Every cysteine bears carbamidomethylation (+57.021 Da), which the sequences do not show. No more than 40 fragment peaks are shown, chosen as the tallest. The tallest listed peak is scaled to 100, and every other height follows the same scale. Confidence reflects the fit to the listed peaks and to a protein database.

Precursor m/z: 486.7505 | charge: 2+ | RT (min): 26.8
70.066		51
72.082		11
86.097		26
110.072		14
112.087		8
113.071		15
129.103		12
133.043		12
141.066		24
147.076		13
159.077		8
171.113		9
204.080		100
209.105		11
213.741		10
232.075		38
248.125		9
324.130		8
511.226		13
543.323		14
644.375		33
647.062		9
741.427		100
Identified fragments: 543.323 [y(5)] | 644.375 [y(6) +T] | 741.427 [y(7) +P] | 232.075 [b(2) +CA] | 133.043 [a(1)] | 204.080 [a(2)] | 141.066 [int. TG-18] | 159.077 [int. TG] | 171.113 [int. GL] | 70.066 [immonium P] | 86.097 [immonium L/I] | 112.087 [immonium R-17]
Top hit: CAPTGLTPR [probable]
Modified residues: only the fixed ones
Bond coverage: 3 of 8
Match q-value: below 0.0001
Neutral mass: 971.486 Da

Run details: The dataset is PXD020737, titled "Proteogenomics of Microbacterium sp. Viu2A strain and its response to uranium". This one is from Microbacterium sp. Conditions of this sample: strain: Viu2A. Digested with trypsin. Spectra were acquired on Q Exactive HF.